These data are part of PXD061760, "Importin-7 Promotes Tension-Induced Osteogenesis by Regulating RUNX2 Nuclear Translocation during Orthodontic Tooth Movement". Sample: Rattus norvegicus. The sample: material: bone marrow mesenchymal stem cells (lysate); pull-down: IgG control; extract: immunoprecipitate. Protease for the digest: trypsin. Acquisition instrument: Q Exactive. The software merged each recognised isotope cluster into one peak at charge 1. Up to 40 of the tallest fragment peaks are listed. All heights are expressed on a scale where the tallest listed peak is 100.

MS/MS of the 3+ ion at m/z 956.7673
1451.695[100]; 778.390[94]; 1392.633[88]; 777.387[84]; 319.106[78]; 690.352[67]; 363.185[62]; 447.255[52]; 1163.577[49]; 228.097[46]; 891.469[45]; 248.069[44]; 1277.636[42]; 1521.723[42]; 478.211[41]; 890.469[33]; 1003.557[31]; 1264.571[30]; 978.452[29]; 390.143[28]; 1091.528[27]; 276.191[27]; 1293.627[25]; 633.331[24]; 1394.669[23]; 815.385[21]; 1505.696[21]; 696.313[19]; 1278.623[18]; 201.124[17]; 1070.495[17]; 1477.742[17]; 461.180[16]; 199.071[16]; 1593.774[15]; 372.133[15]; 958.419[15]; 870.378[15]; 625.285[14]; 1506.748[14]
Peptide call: LSENSC[+57.0215]SLDDLEIGAGHLSSSAFN[+0.9840]SEK
Est. probability: 0.90
Other candidates: none found
Mods: carbamidomethylation on C6 and deamidation on N24
Molecular formula: C118H186N32O49S
Monoisotopic mass: 2867.2767 Da
Protein's organism: Rattus norvegicus
Stretches of unproven order: L1-S2, E3-I13, G14-A15, G16-H17, L18-S19, S25-K27
Peak assignments: 363.19 y3, 478.21 y4, 625.29 y5, 696.31 y6, 870.38 y8, 1070.50 y10, 1264.57 y12, 1392.63 y14, 201.12 b2, 461.18 y4-NH3